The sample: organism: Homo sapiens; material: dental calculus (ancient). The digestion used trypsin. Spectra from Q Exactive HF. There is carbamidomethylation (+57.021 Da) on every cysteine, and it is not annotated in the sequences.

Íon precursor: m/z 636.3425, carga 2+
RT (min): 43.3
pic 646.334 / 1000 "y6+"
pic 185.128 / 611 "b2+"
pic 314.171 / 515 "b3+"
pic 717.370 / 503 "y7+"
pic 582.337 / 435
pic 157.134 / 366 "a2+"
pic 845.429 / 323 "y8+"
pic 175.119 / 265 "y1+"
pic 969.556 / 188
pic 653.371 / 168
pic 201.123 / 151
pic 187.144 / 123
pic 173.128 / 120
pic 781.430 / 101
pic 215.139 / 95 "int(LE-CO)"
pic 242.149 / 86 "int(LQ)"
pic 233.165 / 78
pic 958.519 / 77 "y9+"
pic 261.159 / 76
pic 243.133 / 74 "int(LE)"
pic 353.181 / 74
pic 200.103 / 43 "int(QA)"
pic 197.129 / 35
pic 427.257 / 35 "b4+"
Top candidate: ALELQAPGVMSR
Chance of being right: 99%
Mods: none
Molecular formula: C54H94N16O17S
Calculated monoisotopic mass: 1270.6704 Da
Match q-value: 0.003